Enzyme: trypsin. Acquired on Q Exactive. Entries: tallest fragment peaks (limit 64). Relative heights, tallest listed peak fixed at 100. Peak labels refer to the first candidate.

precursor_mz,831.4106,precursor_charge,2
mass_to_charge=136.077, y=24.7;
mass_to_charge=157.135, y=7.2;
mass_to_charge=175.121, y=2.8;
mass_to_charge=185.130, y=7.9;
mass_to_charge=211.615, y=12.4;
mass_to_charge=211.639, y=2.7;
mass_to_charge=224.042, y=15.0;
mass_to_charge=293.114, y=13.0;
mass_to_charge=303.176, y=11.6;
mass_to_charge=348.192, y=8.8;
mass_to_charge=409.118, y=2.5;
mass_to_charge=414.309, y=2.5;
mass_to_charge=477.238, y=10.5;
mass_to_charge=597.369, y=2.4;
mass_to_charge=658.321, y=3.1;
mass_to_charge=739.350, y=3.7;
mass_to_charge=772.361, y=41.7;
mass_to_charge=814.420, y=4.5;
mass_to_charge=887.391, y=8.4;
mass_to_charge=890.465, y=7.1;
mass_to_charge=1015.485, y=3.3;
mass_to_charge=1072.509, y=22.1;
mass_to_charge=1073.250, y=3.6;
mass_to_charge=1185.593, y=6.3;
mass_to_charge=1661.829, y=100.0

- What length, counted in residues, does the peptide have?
  Residues: 14.

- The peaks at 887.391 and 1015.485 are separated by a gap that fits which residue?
  The residue matching the gap of 128.094 is lysine (K), residue mass 128.095.

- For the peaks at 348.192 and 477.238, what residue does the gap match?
  Measured gap 129.046 versus residue mass 129.043: a match to glutamate (E).

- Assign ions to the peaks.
  175.121: y1+ +R | 303.176: y2+ +Q | 772.361: y6+ | 887.391: y7+ +D | 1015.485: y8+ +K | 1072.509: y9+ +G | 1185.593: y10+ +L | 739.350: y12++ +YE | 185.130: b2+ +AL | 348.192: b3+ +Y | 477.238: b4+ +E | 890.465: b8+ | 157.135: a2+ | 1661.829: precursor+ | 293.114: internal YE | 136.077: immonium Y

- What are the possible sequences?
  ALYELGKDPENEQR - 99%

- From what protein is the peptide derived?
  Uncharacterized ABC transporter ATP-binding protein YfmR (yfmR, O06476), residues 104 to 117.

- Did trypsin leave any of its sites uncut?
  Missed after K7; count 1.

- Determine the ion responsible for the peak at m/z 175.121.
  The peak at m/z 175.121 is assigned to y1+, which represents the last residue (R), charge 1+.

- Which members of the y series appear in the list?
  y1, y2, y6, y7, y8, y9, y10 and y12.